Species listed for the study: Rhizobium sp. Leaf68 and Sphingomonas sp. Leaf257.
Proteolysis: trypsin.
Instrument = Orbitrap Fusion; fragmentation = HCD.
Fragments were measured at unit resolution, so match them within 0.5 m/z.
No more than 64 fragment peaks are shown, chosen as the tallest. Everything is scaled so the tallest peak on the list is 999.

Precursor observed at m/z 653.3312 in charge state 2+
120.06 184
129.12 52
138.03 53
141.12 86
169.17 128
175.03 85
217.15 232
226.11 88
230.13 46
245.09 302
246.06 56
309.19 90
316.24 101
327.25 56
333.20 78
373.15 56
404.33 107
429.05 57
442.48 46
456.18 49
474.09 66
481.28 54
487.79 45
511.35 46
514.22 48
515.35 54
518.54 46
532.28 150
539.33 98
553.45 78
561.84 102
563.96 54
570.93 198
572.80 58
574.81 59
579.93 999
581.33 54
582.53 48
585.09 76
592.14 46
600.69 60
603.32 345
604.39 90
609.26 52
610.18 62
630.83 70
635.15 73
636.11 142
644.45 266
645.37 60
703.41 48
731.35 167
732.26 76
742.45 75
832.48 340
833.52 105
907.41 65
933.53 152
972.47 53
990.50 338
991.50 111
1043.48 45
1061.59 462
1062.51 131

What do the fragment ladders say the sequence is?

The neutral mass calculated from the precursor m/z 653.3312 and charge 2+ is 1304.648 Da.

Stepping through the y ions from the C-terminus, beginning from water plus a proton (19.018):
y1 175.03: +156.01 = R
y3 333.20: +158.17 = a gap, perhaps A + S, or G + T
y4 404.33: +71.13 = A
y5 532.28: +127.95 = K/Q
y6 603.32: +71.04 = A
y7 731.35: +128.03 = K/Q
y8 832.48: +101.13 = T
y9 933.53: +101.05 = T
y10 990.50: +56.97 = G
y11 1061.59: +71.09 = A
Gap from the last y ion to MH+: 244.07 = a gap, perhaps D + E, or F + P, or L/I + M, or M(+15.99) + P

b-ion series, N-terminus onward, starting at 1.007 (a proton):
b2 245.09: +244.08 = a gap, perhaps D + E, or F + P, or L/I + M, or M(+15.99) + P
b3 316.24: +71.15 = A
b4 373.15: +56.91 = G
b? 703.41: +330.26 = a stretch of undetermined residues

Partial sequence: [244.08]AGTT(K/Q)A(K/Q)A[158.17]R.

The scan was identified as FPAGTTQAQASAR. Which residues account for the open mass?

The gap of 244.08 is FP, calculated 244.121.
The gap of 158.17 is SA, calculated 158.069.
Its calculated mass is 1304.647 Da, and the precursor gives 1304.648.

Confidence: 0.99
Peaks accounted for:
y1: 175.03
a2: 217.15
b2: 245.09
b3: 316.24
y3: 333.20
b4: 373.15
y4: 404.33
b5-H2O: 456.18
y5-H2O: 514.22
y5-NH3: 515.35
y5: 532.28
y12-H2O++: 570.93
y12++: 579.93
y6: 603.32
y6 iso1: 604.39
precursor-H2O++: 644.45
b7: 703.41
y7: 731.35
y7 iso1: 732.26
y8: 832.48
y8 iso1: 833.52
y9: 933.53
y10-H2O: 972.47
y10: 990.50
y10 iso1: 991.50
y11: 1061.59
y11 iso1: 1062.51